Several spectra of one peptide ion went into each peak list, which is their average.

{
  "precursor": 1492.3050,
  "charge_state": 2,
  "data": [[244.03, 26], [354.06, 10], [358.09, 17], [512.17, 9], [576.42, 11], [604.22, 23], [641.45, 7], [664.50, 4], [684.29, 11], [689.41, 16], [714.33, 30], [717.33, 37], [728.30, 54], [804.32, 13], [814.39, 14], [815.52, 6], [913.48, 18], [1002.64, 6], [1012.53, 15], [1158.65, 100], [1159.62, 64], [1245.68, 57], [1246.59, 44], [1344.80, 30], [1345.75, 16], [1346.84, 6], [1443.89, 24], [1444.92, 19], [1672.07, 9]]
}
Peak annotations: 1158.65 -> y10 | 1245.68 -> y11 | 1344.80 -> y12 | 1443.89 -> y13 | 1672.07 -> y15 | 728.30 -> b7 | 684.29 -> y6-H2O | 1159.62 -> y10 isotope | 1246.59 -> y11 isotope | 1345.75 -> y12 isotope | 1444.92 -> y13 isotope
Candidate: TLNEGNVPSSDVVEVVVSPPYVFLPVVK
ID confidence: uncertain

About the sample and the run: The sample is from Zea mays. Fragmentation | HCD. Fragments were measured at unit resolution, so match them within 0.5 m/z.